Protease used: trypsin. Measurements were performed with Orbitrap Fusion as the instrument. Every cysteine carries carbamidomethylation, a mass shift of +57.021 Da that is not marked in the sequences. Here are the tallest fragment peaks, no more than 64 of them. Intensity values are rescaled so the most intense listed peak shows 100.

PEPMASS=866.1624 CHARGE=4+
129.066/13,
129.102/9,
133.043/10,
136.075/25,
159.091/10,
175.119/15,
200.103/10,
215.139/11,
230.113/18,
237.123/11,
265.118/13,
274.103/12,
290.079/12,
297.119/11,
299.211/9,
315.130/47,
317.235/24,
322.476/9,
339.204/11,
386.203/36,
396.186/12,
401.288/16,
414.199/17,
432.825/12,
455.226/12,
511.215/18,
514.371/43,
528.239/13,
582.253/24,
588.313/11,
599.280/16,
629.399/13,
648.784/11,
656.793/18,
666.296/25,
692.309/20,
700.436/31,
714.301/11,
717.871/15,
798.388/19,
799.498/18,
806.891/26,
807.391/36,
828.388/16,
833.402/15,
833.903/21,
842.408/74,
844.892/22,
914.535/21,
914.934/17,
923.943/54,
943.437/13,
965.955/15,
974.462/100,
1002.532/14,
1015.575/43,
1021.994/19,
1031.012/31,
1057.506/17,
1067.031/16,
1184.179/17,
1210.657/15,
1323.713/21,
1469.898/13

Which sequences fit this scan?
AGADVNAQTQTGDTALTYACENGHTDVADLLLR
Conf.: very high

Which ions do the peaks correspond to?
y17^2 (974.46) | y15^2 (842.41) | y16^2 (923.94) | b4 (315.13) | y4 (514.37) | y9 (1015.58) | a5 (386.20) | y14^2 13C (807.39) | y18^2 (1031.01) | y6 (700.44) | y14^2 (806.89) | imm(Y) (136.08) | b7-17 (582.25) | y15-17^2 (833.90) | y8 (914.54) | y12 (1323.71) | y18-18^2 (1021.99) | y14-17^2 (798.39) | int QT (230.11) | y7 (799.50) | b6-17 (511.22) | b5 (414.20) | b11 (1057.51) | y16-18^2 (914.93) | y3 (401.29) | b9 (828.39) | b7 (599.28) | y17-17^2 (965.96) | y15-18^2 (833.40) | y1 (175.12) | y13-18^2 (717.87) | b2 (129.07) | int TY (265.12) | y5 (629.40) | b6 (528.24) | int CE (290.08) | b5-18 (396.19) | int TGD (274.10) | int TY-28 (237.12) | int LT (215.14) | b4-18 (297.12) | b3 (200.10) | imm(C(cam)) (133.04)

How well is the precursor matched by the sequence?
Computed m/z 866.1614, giving +1.2 ppm error.